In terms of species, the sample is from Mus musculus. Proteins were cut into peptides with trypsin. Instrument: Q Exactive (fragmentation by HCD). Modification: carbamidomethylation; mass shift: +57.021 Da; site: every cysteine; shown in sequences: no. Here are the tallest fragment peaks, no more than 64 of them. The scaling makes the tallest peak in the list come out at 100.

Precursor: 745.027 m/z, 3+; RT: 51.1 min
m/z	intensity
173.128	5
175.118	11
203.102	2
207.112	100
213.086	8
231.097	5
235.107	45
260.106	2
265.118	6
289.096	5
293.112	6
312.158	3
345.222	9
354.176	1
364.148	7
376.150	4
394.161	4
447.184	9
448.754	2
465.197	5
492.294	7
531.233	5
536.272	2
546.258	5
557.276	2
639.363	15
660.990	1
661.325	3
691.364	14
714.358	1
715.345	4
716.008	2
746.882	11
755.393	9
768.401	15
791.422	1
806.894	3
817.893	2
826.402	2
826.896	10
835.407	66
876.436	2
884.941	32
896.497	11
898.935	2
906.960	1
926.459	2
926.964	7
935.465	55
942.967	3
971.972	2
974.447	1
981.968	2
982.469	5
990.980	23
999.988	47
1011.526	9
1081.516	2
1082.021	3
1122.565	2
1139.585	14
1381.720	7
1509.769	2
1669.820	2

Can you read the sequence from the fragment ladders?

Precursor m/z = 745.027, charge = 3+, neutral mass = 2232.059 Da.

y ladder as read from the C-terminus, with water plus a proton (19.018) as the base:
y1 175.118: +156.100 = R
y3 345.222: +170.104 = a gap consistent with A + V, or G + L/I
y4 492.294: +147.072 = F
y5 639.363: +147.069 = F
y6 768.401: +129.038 = E
y7 896.497: +128.096 = K
y8 1011.526: +115.029 = D
y9 1139.585: +128.059 = Q
y? 1381.720: +242.135 = a gap consistent with E + L/I, or K + N
y? 1509.769: +128.049 = Q
Difference between MH+ and the last y ion: 723.30 = an open gap

b ions, from the N-terminus, starting at a proton (1.007):
b2 235.107: +234.100 = a gap consistent with A + Y, or F + S, or H + P
b3 364.148: +129.041 = E
b4 465.197: +101.049 = T

Given the precursor mass, the b ion at 465.197 and the y ion at 1509.769 break bonds that are 259.11 apart: a gap consistent with C(+57.02) + V, or M + Q

That gives [234.100 Da]ET[259.11 Da]Q[242.135 Da]QDKEFF[170.104 Da]R; these steps do not settle the rest.

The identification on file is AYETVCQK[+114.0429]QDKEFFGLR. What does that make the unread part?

AY accounts for the 234.100 gap (calc. 234.100).
VC[+57.0215] accounts for the 259.11 gap (calc. 259.099).
K[+114.0429] accounts for the 242.135 gap (calc. 242.138).
GL accounts for the 170.104 gap (calc. 170.106).
The peptide's calculated mass is 2232.063 Da.

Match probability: 99%
Fragment ions:
175.118: y1
203.102: ET-CO internal
207.112: a2
213.086: ET-H2O internal
231.097: ET internal
235.107: b2
260.106: VC internal
265.118: YE-CO internal
289.096: CQ internal
293.112: YE internal
345.222: y3
364.148: b3
376.150: YET-H2O internal
394.161: YET internal
447.184: b4-H2O
448.754: y7 2+
465.197: b4
492.294: y4
531.233: CQK[+114.0429] internal
546.258: b5-H2O
639.363: y5
691.364: y10 2+
746.882: y11-NH3 2+
755.393: y11 2+
768.401: y6
826.402: y12-H2O 2+
826.896: y12-NH3 2+
835.407: y12 2+
876.436: y13-NH3 2+
884.941: y13 2+
896.497: y7
926.459: y14-H2O 2+
926.964: y14-NH3 2+
935.465: y14 2+
990.980: y15-H2O 2+
999.988: y15 2+
1011.526: y8
1081.516: y16 2+
1082.021: y16 2+ isotope
1122.565: y9-NH3
1139.585: y9
1381.720: y10
1509.769: y11
1669.820: y12